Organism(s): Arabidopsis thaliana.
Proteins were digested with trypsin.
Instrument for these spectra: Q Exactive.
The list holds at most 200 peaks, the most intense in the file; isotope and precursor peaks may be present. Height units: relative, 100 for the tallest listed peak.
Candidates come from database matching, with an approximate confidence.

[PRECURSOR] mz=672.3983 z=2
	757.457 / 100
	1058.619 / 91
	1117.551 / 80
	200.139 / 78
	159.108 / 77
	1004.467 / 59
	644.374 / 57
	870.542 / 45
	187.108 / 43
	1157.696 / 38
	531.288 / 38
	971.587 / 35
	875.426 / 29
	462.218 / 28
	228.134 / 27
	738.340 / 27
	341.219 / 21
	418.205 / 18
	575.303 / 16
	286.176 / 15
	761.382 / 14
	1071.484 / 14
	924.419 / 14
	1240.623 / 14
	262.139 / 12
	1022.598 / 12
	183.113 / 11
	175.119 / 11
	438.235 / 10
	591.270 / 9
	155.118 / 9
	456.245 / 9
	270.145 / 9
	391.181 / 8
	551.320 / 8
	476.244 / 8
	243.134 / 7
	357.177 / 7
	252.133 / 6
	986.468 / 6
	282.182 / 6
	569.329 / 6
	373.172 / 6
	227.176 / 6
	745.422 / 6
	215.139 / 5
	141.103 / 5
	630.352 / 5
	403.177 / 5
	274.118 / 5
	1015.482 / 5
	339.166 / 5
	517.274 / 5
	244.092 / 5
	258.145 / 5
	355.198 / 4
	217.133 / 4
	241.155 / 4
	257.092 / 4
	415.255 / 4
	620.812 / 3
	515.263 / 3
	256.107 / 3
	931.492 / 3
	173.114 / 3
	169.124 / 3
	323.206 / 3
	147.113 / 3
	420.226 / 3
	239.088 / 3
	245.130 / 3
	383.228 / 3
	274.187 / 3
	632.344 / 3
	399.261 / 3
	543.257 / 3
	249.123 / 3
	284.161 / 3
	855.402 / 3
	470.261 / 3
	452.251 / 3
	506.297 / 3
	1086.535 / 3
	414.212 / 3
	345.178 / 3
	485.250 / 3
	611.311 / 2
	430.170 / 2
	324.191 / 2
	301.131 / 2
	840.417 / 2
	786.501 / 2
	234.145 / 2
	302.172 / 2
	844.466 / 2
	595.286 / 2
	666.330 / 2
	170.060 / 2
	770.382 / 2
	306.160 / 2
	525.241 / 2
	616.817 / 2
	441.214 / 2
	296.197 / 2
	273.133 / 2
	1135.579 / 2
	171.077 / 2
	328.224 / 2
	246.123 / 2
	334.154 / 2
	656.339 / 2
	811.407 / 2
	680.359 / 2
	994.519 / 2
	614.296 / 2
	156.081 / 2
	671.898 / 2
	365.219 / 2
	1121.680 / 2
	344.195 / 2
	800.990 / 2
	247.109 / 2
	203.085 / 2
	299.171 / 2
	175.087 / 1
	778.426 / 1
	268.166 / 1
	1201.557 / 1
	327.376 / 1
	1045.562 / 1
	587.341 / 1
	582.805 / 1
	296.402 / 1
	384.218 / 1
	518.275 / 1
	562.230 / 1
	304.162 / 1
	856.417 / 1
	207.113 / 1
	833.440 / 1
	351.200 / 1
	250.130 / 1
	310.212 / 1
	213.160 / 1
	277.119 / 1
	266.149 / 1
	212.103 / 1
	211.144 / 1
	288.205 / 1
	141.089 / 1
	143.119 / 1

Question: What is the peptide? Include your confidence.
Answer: SVVSTILLINER
P(correct): 0.99
Competing matches: none

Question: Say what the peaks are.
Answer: 175.119 is y1 | 187.108 is b2 | 268.166 is b3-H2O | 284.161 is int. STI-H2O | 286.176 is b3 | 302.172 is int. STI | 304.162 is y2 | 310.212 is int. TIL-H2O | 328.224 is int. TIL | 339.166 is int. INE-H2O | 341.219 is int. LIN | 355.198 is b4-H2O | 357.177 is int. INE | 415.255 is int. STIL | 418.205 is y3 | 456.245 is b5-H2O | 470.261 is int. LINE | 531.288 is y4 | 569.329 is b6-H2O | 587.341 is b6 | 644.374 is y5 | 757.457 is y6 | 870.542 is y7 | 971.587 is y8 | 1058.619 is y9 | 1157.696 is y10